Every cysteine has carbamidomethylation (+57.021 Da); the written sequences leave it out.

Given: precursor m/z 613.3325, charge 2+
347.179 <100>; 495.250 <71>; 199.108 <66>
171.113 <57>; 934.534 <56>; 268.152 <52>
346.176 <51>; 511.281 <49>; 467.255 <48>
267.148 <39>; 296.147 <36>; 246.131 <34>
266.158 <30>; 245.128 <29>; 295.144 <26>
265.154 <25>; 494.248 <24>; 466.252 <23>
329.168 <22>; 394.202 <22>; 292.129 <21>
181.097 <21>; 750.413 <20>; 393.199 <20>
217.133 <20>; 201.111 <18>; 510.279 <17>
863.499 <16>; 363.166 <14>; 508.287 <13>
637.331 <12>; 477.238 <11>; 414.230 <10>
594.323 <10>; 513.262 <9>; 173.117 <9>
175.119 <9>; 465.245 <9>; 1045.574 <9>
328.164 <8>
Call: YQALLEGYLR - 90%
Precursor mass error: +0.1 ppm
Share of listed intensity explained: 15%
Cleavages seen: 6 of 9
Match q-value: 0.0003
From protein: ATP synthase subunit a (atpB, O66566)
Protein's organism: Aquifex aeolicus
Neutral mass: 1224.650 Da
Explained peaks: {"y1": 175.119, "b2": 292.129, "b3": 363.166, "y4": 508.287, "y5": 637.331, "y6": 750.413, "y7": 863.499, "y8": 934.534, "y9-NH3": 1045.574}

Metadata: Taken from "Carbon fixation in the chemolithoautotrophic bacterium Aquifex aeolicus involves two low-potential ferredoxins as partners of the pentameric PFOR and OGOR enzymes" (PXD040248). Sample species: Aquifex aeolicus. Shotgun proteomic profiling of the chemolithoautotrophic hyperthermophile Aquifex aeolicus grown on hydrogen, thiosulfate and CO2, to check which carbon fixation enzymes (reverse TCA cycle, putative Wood-Ljungdahl-like pathway) are produced. These two runs are duplicate total-protein extracts prepared with the S-Trap method; there is no experimental contrast. Sample conditions: strain: VF5; material: cells; medium: SME mineral medium with thiosulfate under H2/CO2; time: late exponential phase; extract: total protein extract (5% SDS), S-Trap digestion. The enzyme used for digestion was trypsin. Spectra were recorded on Q Exactive using HCD fragmentation.